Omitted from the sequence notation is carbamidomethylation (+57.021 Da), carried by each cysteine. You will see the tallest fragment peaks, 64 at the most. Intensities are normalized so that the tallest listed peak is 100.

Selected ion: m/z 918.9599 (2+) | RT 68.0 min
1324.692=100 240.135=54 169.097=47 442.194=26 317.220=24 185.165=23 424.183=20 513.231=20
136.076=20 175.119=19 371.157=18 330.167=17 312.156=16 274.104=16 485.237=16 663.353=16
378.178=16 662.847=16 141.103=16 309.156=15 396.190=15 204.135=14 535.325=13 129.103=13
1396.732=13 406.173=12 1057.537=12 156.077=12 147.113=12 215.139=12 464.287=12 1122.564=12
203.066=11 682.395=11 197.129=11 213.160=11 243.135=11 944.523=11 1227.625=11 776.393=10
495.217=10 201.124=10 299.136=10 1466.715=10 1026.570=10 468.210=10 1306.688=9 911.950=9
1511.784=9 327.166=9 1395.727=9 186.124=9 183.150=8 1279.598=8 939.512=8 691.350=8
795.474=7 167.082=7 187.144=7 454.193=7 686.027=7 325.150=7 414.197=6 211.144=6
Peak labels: 147.113 [y1], 204.135 [y2], 317.220 [y3], 464.287 [y4], 535.325 [y5], 682.395 [y6], 795.474 [y7], 1026.570 [y10], 1324.692 [y13], 662.847 [y13^2], 1395.727 [y14], 203.066 [b2], 274.104 [b3], 371.157 [b4], 442.194 [b5], 513.231 [b6], 129.103 [y1-H2O], 186.124 [y2-H2O], 1306.688 [y13-H2O], 424.183 [b5-H2O], 495.217 [b6-H2O], 414.197 [a5], 485.237 [a6], 240.135 [int APA], 299.136 [int PSN], 327.166 [int AAPS], 663.353 [y13^2 13C], 1396.732 [y14 13C]
Rank 1: SDAPAAPSNSGSLFAFLGK - 99%
Molecular formula: C82H125N21O27 | Mass error: -0.1 ppm | Cleavages seen: 13 of 18 | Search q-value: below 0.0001 | Stretches of unproven order: S1-D2, P7-N9, S10-S12

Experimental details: Apparently 1 µg total protein injected on a Q Exactive with a 12 cm column at room temperature; acetic acid may have been used in extraction. The protein sample was treated with trypsin for digestion. Fragmentation by HCD.